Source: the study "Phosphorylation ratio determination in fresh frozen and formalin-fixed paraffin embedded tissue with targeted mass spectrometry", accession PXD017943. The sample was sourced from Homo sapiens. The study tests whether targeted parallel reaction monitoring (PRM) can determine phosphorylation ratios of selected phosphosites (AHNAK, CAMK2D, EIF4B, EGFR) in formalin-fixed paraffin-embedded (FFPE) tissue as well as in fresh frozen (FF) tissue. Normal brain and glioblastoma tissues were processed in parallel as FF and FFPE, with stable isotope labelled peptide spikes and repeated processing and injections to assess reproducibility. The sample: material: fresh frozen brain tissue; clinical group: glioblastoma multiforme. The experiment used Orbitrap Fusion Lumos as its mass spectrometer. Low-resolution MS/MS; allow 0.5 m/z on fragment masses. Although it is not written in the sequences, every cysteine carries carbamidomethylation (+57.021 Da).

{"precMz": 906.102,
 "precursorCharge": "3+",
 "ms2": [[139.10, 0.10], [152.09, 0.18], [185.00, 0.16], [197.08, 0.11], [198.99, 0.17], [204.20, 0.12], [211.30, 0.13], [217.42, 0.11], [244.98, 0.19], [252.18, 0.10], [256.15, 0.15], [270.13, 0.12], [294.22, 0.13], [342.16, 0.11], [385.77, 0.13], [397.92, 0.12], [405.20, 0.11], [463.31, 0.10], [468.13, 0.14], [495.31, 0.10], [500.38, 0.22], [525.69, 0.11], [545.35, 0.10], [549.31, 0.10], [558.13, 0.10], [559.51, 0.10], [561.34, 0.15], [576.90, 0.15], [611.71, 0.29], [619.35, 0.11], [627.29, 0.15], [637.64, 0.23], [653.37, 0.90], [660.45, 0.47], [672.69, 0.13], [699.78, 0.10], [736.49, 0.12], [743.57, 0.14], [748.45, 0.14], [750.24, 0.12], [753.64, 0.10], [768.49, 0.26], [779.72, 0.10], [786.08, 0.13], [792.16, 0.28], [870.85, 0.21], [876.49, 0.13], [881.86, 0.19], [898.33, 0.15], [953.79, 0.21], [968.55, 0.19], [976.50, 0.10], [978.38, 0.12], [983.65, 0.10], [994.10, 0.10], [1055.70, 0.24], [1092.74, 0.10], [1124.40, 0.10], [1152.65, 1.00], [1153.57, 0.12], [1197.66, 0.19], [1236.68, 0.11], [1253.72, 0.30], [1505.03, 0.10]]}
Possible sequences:
* DEPPPLSPAPLT(+79.97)PATPSSLDPFFSR	65%
* DEPPPLS(+79.97)PAPLTPATPSSLDPFFSR	30%
The peaks do not settle the modification site.
Protein: E3 ubiquitin-protein ligase HUWE1 (HUWE1, Q7Z6Z7)
Neutral mass: 2715.284 Da
Explained peaks (best match): b3 (342.16) | y10++ (576.90) | y5 (653.37) | b7 (736.49) | y6 (768.49) | a9 (876.49) | y8 (968.55) | b20-H3PO4++ or b10-H2O (983.65) | y9 (1055.70) | y10 (1152.65) | y10 13C (1153.57) | b12-H3PO4 (1197.66) | y23++ or y11-NH3 (1236.68) | y11 (1253.72)